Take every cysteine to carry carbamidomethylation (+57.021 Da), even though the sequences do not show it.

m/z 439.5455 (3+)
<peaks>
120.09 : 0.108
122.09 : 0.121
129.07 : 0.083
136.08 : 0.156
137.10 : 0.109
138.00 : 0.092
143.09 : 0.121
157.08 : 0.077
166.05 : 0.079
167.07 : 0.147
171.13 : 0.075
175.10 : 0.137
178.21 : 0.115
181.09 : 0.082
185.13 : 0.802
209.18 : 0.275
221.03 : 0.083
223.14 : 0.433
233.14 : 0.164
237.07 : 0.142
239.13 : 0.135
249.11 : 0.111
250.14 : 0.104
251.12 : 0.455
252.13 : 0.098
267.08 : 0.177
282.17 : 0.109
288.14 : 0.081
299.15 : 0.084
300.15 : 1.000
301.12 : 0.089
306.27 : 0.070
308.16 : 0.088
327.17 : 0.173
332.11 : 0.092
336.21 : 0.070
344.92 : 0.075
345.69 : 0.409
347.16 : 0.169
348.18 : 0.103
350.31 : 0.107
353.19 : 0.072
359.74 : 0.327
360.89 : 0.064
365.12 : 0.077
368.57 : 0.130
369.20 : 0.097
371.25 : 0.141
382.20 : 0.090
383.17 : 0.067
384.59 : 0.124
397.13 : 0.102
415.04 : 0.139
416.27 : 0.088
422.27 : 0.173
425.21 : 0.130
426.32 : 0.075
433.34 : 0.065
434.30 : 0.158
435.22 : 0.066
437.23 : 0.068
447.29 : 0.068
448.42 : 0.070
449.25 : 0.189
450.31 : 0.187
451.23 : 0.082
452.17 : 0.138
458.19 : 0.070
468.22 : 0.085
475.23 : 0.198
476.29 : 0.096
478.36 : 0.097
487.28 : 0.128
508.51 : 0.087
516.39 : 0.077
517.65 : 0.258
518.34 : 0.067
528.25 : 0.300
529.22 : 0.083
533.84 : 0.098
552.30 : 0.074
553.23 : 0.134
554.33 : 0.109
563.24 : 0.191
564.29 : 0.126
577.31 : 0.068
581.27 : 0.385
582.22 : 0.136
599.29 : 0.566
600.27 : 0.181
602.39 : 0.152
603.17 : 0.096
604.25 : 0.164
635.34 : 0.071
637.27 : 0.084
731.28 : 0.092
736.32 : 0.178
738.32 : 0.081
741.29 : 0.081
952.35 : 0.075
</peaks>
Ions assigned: 185.13 y1 +R(+10); 300.15 y2 +D; 528.25 y4 +LD; 599.29 y5 +A; 736.32 y6 +H; 433.34 y7++ +E; 952.35 y8 +S; 533.84 y9++ +N; 251.12 b2 +HL; 365.12 b3 +N; 452.17 b4 +S; 581.27 b5 +E; 359.74 b6++ +H; 167.07 y1-H2O; 397.13 y3-H2O; 233.14 b2-H2O; 347.16 b3-H2O; 563.24 b5-H2O; 223.14 a2; 282.17 y2-H2O or b5-H2O++; 529.22 y4 13C; 582.22 b5 13C; 600.27 y5 13C
Candidate peptides:
#1 HLNSEHALDDR(+10) [99%]
PTMs: a heavy SILAC label on R11 | Elemental formula: C47[13C]6H83N15[15N]4O20 | Precursor mass error: +0.2 ppm | Taxon: Homo sapiens | Observed mass: 1315.615 Da | Residues whose order the peaks leave open: H1-L2, L8-D9

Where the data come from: The specimen is from Homo sapiens. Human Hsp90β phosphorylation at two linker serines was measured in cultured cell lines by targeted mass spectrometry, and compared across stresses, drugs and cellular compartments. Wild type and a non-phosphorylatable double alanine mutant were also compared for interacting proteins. Instrument for these spectra: Orbitrap Fusion. Expect fragment mass errors of up to 0.5 m/z.